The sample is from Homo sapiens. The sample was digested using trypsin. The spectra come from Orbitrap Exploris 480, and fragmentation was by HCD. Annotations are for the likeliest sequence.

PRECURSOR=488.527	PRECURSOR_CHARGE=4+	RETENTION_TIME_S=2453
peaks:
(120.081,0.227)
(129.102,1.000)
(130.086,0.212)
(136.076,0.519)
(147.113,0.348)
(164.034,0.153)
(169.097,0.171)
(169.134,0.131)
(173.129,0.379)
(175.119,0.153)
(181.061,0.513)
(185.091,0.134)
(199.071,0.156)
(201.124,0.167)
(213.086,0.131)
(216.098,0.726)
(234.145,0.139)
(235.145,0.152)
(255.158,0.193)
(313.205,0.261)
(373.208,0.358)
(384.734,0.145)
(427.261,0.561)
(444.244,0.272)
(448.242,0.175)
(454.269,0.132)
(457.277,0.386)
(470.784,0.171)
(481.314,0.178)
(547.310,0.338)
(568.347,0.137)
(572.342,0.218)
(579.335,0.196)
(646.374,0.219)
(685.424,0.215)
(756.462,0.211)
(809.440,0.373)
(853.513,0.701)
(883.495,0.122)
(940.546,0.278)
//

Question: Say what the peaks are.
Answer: 147.113 (y1 +K), 373.208 (y3 +PE), 444.244 (y4 +A), 572.342 (y5 +K), 685.424 (y6 +L), 756.462 (y7 +A), 853.513 (y8 +P), 427.261 (y8(2+)), 940.546 (y9 +S), 579.335 (y16(3+)), 216.098 (b2 +SQ), 129.102 (y1-H2O), 130.086 (y1-NH3), 199.071 (b2-NH3), 169.097 (int. PA), 185.091 (int. SP), 213.086 (int. PD), 454.269 (int. PDKL), 481.314 (int. PALKA)

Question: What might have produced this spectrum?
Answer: SQPDKLQTLSPALKAPEK
Chance of being right: 99%
Another precursor seems to contribute: TVKQPVYVVDVSK, charge 3, m/z 487.95; its peaks: 201.124 (b2), 234.145 (y2), 448.242 (y4), 457.277 (b4), 547.310 (y5), 646.374 (y6), 809.440 (y7)